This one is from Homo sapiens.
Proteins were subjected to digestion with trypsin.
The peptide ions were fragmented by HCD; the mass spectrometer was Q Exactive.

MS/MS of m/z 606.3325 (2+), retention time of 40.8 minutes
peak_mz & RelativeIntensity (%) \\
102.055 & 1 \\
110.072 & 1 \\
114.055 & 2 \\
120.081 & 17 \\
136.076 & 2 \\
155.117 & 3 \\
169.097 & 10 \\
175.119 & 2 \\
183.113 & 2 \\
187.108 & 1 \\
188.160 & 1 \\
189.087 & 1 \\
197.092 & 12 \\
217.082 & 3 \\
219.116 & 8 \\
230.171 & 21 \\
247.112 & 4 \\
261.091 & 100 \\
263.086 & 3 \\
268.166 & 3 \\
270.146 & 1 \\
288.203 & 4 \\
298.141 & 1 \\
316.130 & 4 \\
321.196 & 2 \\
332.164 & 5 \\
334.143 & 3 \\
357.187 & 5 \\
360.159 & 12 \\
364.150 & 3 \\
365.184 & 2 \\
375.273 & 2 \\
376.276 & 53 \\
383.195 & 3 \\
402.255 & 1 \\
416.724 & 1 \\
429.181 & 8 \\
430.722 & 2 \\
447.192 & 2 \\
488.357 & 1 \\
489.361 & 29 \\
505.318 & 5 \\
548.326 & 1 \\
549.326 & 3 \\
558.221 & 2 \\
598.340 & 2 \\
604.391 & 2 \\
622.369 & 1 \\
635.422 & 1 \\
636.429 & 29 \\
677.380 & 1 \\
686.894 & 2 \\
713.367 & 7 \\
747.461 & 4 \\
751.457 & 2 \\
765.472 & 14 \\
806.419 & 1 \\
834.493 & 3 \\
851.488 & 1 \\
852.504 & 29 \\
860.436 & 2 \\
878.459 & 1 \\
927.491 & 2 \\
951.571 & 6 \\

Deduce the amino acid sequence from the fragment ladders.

Neutral mass 1210.650 Da (precursor m/z 606.3325, 2+).

y ladder (C-terminus first), start = water + proton (19.018):
y1 376.276: +357.258 = K(+229.16)
y2 489.361: +113.085 = L/I
y3 636.429: +147.068 = F
y4 765.472: +129.043 = E
y5 852.504: +87.032 = S
y6 951.571: +99.067 = V
Remaining mass between the last y ion and MH+: 260.09 = a gap that may be E + M (this step gives no order)

Reading from the N-terminal end, the b series starts at a proton (1.007):
b1 114.055: +113.048 = A with the terminal +42.01
b2 261.091: +147.036 = M(+15.99)
b3 360.159: +99.068 = V
b4 447.192: +87.033 = S

Peptide: [+42.0106]-AM[+15.9949]VSEFLK[+229.1629] | calculated mass: 1210.647 Da. These steps cannot tell L from I.

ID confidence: 0.99
Fragment annotation: 376.276 [y1] | 489.361 [y2] | 636.429 [y3] | 765.472 [y4] | 852.504 [y5] | 951.571 [y6] | 114.055 [b1] | 261.091 [b2] | 360.159 [b3] | 447.192 [b4] | 747.461 [y4-H2O] | 834.493 [y5-H2O] | 197.092 [b2-CH4SO] | 383.195 [b4-CH4SO] | 429.181 [b4-H2O] | 558.221 [b5-H2O] | 332.164 [a3] | 169.097 [internal VS-H2O] | 187.108 [internal VS] | 189.087 [internal SE-CO] | 217.082 [internal SE] | 219.116 [internal M[+15.9949]V-CO] | 247.112 [internal M[+15.9949]V] | 316.130 [internal M[+15.9949]VS-H2O] | 334.143 [internal M[+15.9949]VS] | 364.150 [internal SEF] | 102.055 [imm. E] | 120.081 [imm. F] | 230.171 [cleaved tag]